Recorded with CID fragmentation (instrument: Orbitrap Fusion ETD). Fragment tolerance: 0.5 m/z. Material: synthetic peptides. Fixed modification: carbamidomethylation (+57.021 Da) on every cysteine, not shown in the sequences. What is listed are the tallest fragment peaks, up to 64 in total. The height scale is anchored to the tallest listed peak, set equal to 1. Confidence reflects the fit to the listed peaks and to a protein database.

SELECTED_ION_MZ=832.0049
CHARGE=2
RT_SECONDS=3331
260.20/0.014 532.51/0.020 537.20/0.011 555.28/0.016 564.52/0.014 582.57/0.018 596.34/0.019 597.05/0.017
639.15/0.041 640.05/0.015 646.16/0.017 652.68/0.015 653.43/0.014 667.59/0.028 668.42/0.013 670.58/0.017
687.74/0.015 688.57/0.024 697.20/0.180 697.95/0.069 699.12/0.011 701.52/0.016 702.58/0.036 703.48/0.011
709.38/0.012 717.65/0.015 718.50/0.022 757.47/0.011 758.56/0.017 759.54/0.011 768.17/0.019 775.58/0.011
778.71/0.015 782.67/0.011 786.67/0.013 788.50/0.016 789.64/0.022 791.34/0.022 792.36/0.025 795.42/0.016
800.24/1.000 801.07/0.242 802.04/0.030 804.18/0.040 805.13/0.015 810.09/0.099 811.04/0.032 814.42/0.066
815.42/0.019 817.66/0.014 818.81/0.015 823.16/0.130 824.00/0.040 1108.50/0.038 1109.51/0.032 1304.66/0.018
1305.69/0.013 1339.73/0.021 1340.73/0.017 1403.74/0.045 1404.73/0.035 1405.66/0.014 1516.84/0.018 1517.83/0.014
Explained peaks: 791.34 [y6]; 1403.74 [b12]; 823.16 [parent-H2O^2+]; 1404.73 [b12 13C]
Potential peptides:
* IM[+15.9949]ASLNLLRYLVIK (90%)
Calculated monoisotopic mass: 1661.9902 Da; Precursor error: +3.0 ppm; Share of listed intensity explained: 8%; Backbone bonds with an ion: 2 of 13; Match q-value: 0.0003